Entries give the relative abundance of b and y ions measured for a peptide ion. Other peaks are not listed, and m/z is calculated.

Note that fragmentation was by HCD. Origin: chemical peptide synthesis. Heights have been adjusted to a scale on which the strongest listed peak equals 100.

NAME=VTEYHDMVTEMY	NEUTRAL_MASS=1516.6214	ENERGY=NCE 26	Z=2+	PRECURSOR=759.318
{1336.555, 18.1} "b11"
{1317.513, 3.4} "y10"
{1205.514, 100.0} "b10"
{1076.472, 21.4} "b9"
{975.424, 69.6} "b8"
{876.356, 37.7} "b7"
{745.315, 13.2} "b6"
{668.781, 2.8} "b11 2+"
{642.280, 1.5} "y5"
{630.288, 6.4} "b5"
{603.261, 19.5} "b10 2+"
{543.212, 7.0} "y4"
{538.740, 7.7} "b9 2+"
{488.216, 3.5} "b8 2+"
{442.164, 4.1} "y3"
{438.681, 1.9} "b7 2+"
{330.166, 3.2} "b3"
{313.122, 63.6} "y2"
{201.123, 7.0} "b2"
{182.081, 54.2} "y1"

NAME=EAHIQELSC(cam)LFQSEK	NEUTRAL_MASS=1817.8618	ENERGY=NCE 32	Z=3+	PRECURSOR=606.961
{1328.630, 0.5} "b11"
{1181.562, 3.2} "b10"
{1111.545, 2.6} "y9"
{1068.478, 7.5} "b9"
{998.461, 42.0} "y8"
{911.429, 36.9} "y7"
{908.447, 11.2} "b8"
{845.417, 0.8} "y14 2+"
{821.415, 26.4} "b7"
{751.398, 58.5} "y6"
{708.331, 91.3} "b6"
{638.314, 100.0} "y5"
{579.289, 24.4} "b5"
{534.743, 1.8} "b9 2+"
{499.734, 1.9} "y8 2+"
{491.246, 27.1} "y4"
{456.218, 9.4} "y7 2+"
{454.727, 7.0} "b8 2+"
{451.230, 17.2} "b4"
{411.211, 9.6} "b7 2+"
{376.203, 2.5} "y6 2+"
{363.187, 39.3} "y3"
{354.669, 7.6} "b6 2+"
{338.146, 24.0} "b3"
{319.661, 4.7} "y5 2+"
{290.148, 1.1} "b5 2+"
{276.155, 3.8} "y2"
{246.127, 9.7} "y4 2+"
{201.087, 0.6} "b2"
{147.113, 12.7} "y1"

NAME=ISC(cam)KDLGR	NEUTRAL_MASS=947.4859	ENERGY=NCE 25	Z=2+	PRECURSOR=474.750
{835.409, 16.8} "y7"
{774.381, 0.6} "b7"
{748.377, 19.9} "y6"
{717.360, 0.9} "b6"
{604.276, 9.9} "b5"
{588.346, 15.3} "y5"
{489.249, 1.3} "b4"
{460.251, 17.0} "y4"
{418.208, 100.0} "y7 2+"
{374.692, 45.6} "y6 2+"
{361.154, 1.7} "b3"
{345.224, 17.6} "y3"
{294.677, 0.8} "y5 2+"
{232.140, 2.6} "y2"
{201.123, 8.8} "b2"
{175.119, 2.3} "y1"

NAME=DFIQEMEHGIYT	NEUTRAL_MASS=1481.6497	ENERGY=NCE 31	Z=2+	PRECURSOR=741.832
{1200.535, 38.9} "b10"
{1087.451, 64.4} "b9"
{979.419, 21.9} "y8"
{633.288, 14.4} "b5"
{590.293, 15.8} "y5"
{376.187, 15.5} "b3"
{283.129, 70.2} "y2"
{263.103, 100.0} "b2"
{120.066, 9.6} "y1"

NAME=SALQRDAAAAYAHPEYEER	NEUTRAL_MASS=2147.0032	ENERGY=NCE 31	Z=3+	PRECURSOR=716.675
{1326.655, 3.1} "b13"
{1264.559, 0.5} "y10"
{1193.522, 1.9} "y9"
{1189.596, 34.9} "b12"
{1118.559, 7.6} "b11"
{1030.459, 6.0} "y8"
{987.453, 2.3} "b18 2+"
{959.422, 12.9} "y7"
{955.496, 22.2} "b10"
{938.932, 0.5} "y16 2+"
{922.932, 7.8} "b17 2+"
{884.458, 6.6} "b9"
{858.410, 1.1} "b16 2+"
{822.363, 100.0} "y6"
{813.421, 3.7} "b8"
{796.852, 1.4} "y14 2+"
{776.879, 2.7} "b15 2+"
{742.384, 1.2} "b7"
{739.339, 1.1} "y13 2+"
{725.310, 5.4} "y5"
{712.357, 0.4} "b14 2+"
{703.820, 1.1} "y12 2+"
{671.347, 2.3} "b6"
{668.302, 0.6} "y11 2+"
{663.831, 12.3} "b13 2+"
{632.783, 1.2} "y10 2+"
{597.265, 5.3} "y9 2+"
{596.267, 7.6} "y4"
{595.302, 1.6} "b12 2+"
{559.783, 4.3} "b11 2+"
{556.320, 0.6} "b5"
{515.733, 3.4} "y8 2+"
{480.215, 13.3} "y7 2+"
{478.251, 9.7} "b10 2+"
{442.733, 9.0} "b9 2+"
{433.204, 0.6} "y3"
{411.685, 9.4} "y6 2+"
{407.214, 3.1} "b8 2+"
{371.696, 0.4} "b7 2+"
{304.162, 16.7} "y2"
{272.160, 0.4} "b3"
{175.119, 8.6} "y1"
{159.076, 1.2} "b2"

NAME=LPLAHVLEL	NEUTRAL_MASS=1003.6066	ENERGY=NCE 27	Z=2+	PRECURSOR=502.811
{891.530, 31.2} "y8"
{873.519, 31.2} "b8"
{794.477, 19.4} "y7"
{744.477, 33.0} "b7"
{681.393, 6.6} "y6"
{631.393, 36.3} "b6"
{610.356, 3.5} "y5"
{532.324, 9.0} "b5"
{473.297, 1.4} "y4"
{446.269, 100.0} "y8 2+"
{437.263, 52.3} "b8 2+"
{397.742, 0.9} "y7 2+"
{395.265, 1.2} "b4"
{374.229, 5.4} "y3"
{372.742, 9.2} "b7 2+"
{324.228, 2.1} "b3"
{316.200, 10.7} "b6 2+"
{266.666, 0.9} "b5 2+"
{261.145, 13.1} "y2"
{211.144, 12.5} "b2"
{132.102, 24.1} "y1"

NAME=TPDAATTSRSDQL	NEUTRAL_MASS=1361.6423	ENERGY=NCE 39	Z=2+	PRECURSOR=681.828
{1261.602, 7.0} "y12"
{1164.549, 83.7} "y11"
{1103.496, 4.8} "b11"
{1049.522, 71.8} "y10"
{978.485, 83.1} "y9"
{907.448, 100.0} "y8"
{806.400, 46.6} "y7"
{705.353, 19.9} "y6"
{631.305, 4.0} "y12 2+"
{618.321, 8.0} "y5"
{557.257, 4.0} "b6"
{552.252, 2.5} "b11 2+"
{456.209, 5.7} "b5"
{385.172, 31.6} "b4"
{314.135, 74.7} "b3"
{260.160, 3.4} "y2"
{199.108, 26.8} "b2"
{132.102, 3.9} "y1"

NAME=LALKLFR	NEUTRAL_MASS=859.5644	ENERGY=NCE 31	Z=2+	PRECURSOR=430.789
{747.488, 41.7} "y6"
{686.460, 1.0} "b6"
{676.450, 90.9} "y5"
{563.366, 100.0} "y4"
{539.392, 2.4} "b5"
{435.271, 89.1} "y3"
{426.307, 3.4} "b4"
{374.247, 62.9} "y6 2+"
{338.729, 44.0} "y5 2+"
{322.187, 17.0} "y2"
{298.213, 3.1} "b3"
{282.187, 21.3} "y4 2+"
{185.128, 52.9} "b2"
{175.119, 15.5} "y1"

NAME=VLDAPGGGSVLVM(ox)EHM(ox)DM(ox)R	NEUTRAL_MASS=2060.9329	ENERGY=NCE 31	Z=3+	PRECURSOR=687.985
{1209.506, 5.2} "y9"
{1096.422, 9.9} "y8"
{997.354, 9.1} "y7"
{981.940, 2.4} "y18 2+"
{925.398, 10.1} "y17 2+"
{867.884, 6.9} "y16 2+"
{853.441, 3.4} "b10"
{850.318, 7.5} "y6"
{832.365, 67.7} "y15 2+"
{783.839, 13.7} "y14 2+"
{755.328, 8.0} "y13 2+"
{754.373, 4.9} "b9"
{721.276, 6.4} "y5"
{698.307, 3.0} "y11 2+"
{605.257, 3.0} "y9 2+"
{584.217, 7.5} "y4"
{399.224, 10.7} "b4"
{328.187, 100.0} "b3"
{322.154, 36.3} "y2"
{213.160, 60.3} "b2"
{175.119, 15.8} "y1"

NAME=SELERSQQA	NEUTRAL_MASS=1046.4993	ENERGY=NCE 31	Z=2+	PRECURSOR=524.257
{831.432, 100.0} "y7"
{830.400, 36.2} "b7"
{718.348, 42.7} "y6"
{702.342, 13.9} "b6"
{615.310, 13.8} "b5"
{589.305, 13.9} "y5"
{218.114, 8.7} "y2"
{217.082, 65.8} "b2"